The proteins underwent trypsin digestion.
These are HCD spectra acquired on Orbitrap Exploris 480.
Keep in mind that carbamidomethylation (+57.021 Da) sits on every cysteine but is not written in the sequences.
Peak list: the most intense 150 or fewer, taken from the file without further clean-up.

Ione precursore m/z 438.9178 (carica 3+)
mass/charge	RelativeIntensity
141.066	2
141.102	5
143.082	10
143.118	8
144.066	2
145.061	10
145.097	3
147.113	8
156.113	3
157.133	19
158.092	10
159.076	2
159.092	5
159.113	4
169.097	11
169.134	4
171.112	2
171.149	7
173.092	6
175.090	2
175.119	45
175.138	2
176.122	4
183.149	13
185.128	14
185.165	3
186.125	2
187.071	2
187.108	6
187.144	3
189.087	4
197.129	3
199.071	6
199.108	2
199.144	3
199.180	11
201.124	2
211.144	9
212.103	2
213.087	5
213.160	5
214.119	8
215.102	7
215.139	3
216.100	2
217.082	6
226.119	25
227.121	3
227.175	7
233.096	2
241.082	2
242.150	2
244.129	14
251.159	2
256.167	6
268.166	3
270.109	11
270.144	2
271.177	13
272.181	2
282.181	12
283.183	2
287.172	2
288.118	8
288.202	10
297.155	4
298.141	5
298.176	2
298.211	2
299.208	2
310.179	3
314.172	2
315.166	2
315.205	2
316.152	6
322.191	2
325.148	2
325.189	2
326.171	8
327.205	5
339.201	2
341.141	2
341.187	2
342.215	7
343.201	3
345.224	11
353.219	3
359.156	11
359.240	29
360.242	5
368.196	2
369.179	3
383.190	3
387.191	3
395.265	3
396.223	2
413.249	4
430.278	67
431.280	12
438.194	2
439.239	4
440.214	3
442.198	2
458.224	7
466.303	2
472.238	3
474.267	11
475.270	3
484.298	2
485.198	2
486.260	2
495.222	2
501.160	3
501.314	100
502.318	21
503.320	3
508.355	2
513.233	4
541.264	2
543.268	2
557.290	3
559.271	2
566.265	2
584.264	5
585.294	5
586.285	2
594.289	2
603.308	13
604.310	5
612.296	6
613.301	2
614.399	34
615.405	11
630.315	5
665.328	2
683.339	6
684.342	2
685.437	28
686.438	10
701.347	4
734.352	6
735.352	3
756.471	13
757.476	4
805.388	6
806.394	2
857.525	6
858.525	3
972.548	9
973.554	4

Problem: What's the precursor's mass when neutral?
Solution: 1313.732 Da, which is the difference m/z − 1.00728 multiplied by 3.

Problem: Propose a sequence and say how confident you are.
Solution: GSVVDTAALAAALR
Match confidence: high
Alternative assignments: none

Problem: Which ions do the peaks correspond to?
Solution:
143.082,internal AA
145.061,b2
145.097,internal TA-CO
157.133,internal AL-CO
158.092,y1-NH3
159.113,internal SV-CO
169.097,internal SV-H2O
171.149,internal VV-CO
173.092,internal TA
175.119,y1
176.122,y1 isotope
185.128,internal AL
187.108,internal SV
189.087,internal DT-CO
199.071,internal DT-H2O
199.144,internal VV
214.119,internal AAA
215.102,internal VD
217.082,internal DT
226.119,b3-H2O
227.121,b3-H2O isotope
244.129,b3
251.159,y5++
256.167,internal AAL
270.109,internal DTA-H2O
271.177,y2-NH3
272.181,y2-NH3 isotope
288.118,internal DTA
288.202,y2
298.141,internal VDT-H2O
314.172,internal VVD
315.205,a4
316.152,internal VDT
325.189,b4-H2O
327.205,internal AALA
342.215,y3-NH3
343.201,b4
359.156,internal DTAA
359.240,y3
360.242,y3 isotope
387.191,internal VDTA
413.249,y4-NH3
430.278,y4
431.280,y4 isotope
458.224,b5
501.314,y5
502.318,y5 isotope
503.320,y5 2nd isotope
541.264,b6-H2O
559.271,b6
612.296,b7-H2O
613.301,b7-H2O isotope
614.399,y6
615.405,y6 isotope
630.315,b7
683.339,b8-H2O
684.342,b8-H2O isotope
685.437,y7
686.438,y7 isotope
701.347,b8
756.471,y8
757.476,y8 isotope
857.525,y9
858.525,y9 isotope
972.548,y10
973.554,y10 isotope

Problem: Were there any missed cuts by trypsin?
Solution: The peptide contains none.